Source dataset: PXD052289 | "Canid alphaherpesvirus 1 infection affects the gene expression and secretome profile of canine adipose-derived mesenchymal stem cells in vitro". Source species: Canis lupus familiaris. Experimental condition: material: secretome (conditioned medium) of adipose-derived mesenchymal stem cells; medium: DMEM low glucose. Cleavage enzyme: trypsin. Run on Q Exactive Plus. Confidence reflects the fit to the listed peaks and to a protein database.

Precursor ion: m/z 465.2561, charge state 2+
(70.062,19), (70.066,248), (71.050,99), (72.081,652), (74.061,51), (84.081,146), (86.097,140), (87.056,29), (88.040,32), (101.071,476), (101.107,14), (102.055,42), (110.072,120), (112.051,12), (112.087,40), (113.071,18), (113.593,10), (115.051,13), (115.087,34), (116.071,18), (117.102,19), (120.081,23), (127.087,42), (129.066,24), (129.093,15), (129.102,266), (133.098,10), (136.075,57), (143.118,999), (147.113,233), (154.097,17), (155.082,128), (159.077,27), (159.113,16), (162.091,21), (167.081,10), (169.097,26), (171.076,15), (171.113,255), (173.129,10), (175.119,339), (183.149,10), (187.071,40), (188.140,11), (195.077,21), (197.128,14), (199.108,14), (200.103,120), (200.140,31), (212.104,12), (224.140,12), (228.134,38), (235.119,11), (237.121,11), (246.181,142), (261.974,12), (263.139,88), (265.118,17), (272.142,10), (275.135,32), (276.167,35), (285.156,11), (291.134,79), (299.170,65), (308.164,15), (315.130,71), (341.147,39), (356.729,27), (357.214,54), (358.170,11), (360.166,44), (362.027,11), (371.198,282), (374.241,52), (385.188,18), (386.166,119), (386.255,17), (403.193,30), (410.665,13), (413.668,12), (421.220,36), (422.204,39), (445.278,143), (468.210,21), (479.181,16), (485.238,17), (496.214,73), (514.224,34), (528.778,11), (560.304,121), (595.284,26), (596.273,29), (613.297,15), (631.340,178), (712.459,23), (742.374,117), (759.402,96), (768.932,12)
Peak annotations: y1 +K (147.11), y2 +V (246.18), y3 +Q (374.24), y4 +A (445.28), y5 +D (560.30), y6 +A (631.34), y7 +Q (759.40), b2 +AV (171.11), b3 +Q (299.17), b5 +AD (485.24), y1-18 (129.10), y3-17 (357.21), y5-17^2 (272.14), y7-17 (742.37), y7-18^2 (371.20), y8-17^2 (421.22), b5-17 (468.21), a2 (143.12), int AD-28 (159.08), int AD (187.07), int QA (200.10), int VQ-28 (200.14), int VQ (228.13), int QAD (315.13), int QADA (386.17), immonium V (72.08), immonium K-17 (84.08), immonium D (88.04), immonium Q (101.07), immonium K (101.11)
Candidate peptides: {"AVQADAQVK": "very strong, 99%"}
Monoisotopic mass: 928.4978 Da
Mass error: -0.2 ppm
Explained intensity: 65%
Backbone bonds with an ion: 7 of 8
Taxon: Canis lupus
Observed mass: 928.498 Da
Order not fixed by the main ion series: A1-V2